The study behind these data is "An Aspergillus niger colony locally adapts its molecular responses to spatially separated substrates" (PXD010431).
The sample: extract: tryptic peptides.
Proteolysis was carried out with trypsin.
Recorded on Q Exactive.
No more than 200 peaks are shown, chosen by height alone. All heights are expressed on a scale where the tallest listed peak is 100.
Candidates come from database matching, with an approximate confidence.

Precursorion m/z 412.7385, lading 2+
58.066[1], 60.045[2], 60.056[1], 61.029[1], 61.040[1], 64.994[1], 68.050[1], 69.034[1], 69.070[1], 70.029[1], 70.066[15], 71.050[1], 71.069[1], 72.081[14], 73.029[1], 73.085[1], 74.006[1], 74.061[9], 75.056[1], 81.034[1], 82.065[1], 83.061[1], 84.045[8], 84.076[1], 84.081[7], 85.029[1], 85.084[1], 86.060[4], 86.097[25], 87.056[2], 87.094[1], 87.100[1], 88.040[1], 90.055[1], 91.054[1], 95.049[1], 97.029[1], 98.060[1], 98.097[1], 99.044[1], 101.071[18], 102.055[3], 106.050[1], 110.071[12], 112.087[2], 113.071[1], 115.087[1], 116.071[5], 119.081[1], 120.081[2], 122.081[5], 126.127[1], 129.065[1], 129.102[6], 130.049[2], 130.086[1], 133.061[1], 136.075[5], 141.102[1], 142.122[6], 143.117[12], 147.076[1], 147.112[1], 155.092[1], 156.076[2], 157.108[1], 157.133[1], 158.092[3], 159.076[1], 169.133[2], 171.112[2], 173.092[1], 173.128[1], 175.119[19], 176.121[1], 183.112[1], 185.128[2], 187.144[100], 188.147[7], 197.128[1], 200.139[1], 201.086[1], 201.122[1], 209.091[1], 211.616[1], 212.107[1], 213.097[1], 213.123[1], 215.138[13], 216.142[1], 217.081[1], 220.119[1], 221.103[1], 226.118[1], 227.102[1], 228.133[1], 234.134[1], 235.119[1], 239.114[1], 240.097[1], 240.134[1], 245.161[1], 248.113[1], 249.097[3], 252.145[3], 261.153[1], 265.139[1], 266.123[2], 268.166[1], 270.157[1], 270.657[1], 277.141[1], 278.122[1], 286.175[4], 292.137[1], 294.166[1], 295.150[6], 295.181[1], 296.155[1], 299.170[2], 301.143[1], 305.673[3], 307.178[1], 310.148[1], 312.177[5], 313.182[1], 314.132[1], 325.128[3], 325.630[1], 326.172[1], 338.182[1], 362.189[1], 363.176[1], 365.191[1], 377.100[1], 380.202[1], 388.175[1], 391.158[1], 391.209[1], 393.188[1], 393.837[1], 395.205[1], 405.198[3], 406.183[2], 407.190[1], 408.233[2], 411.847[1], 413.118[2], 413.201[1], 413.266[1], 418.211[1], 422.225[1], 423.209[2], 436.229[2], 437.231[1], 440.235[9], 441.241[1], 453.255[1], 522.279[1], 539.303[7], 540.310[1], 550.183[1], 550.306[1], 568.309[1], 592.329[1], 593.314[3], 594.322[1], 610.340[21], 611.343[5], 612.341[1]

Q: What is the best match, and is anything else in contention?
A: TIAVQHR (high)

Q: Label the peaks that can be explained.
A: 72.081 imm. V, 73.085 imm. V+i, 74.061 a1, 84.045 imm. Q-17, 86.097 imm. L/I, 87.100 imm. L/I+i, 101.071 imm. Q, 110.071 imm. H, 112.087 imm. R-17, 143.117 int. AV-28, 157.108 y1-18, 157.133 int. IA-28, 158.092 y1-17, 171.112 int. AV, 175.119 y1, 176.121 y1+i, 185.128 int. IA, 187.144 a2, 188.147 a2+i, 197.128 b2-18, 200.139 int. VQ-28, 215.138 b2, 216.142 b2+i, 228.133 int. VQ, 266.123 int. QH, 268.166 b3-18, 270.157 y4^2, 270.657 y4^2+i, 286.175 b3, 294.166 y2-18, 295.150 y2-17, 296.155 y2-17+i, 299.170 int. AVQ, 305.673 y5^2, 312.177 y2, 313.182 y2+i, 365.191 int. VQH, 422.225 y3-18, 423.209 y3-17, 436.229 int. AVQH, 437.231 int. AVQH+i, 440.235 y3, 441.241 y3+i, 522.279 y4-17, 539.303 y4, 540.310 y4+i, 593.314 y5-17, 594.322 y5-17+i, 610.340 y5, 611.343 y5+i, 612.341 y5+2i

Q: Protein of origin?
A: Glucoamylase (GLAA, P69328), residues 212 to 218; it is shared, with other genes numbering 6.

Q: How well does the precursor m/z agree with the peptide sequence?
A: theoretical_mz=412.7405; error=-4.8 ppm.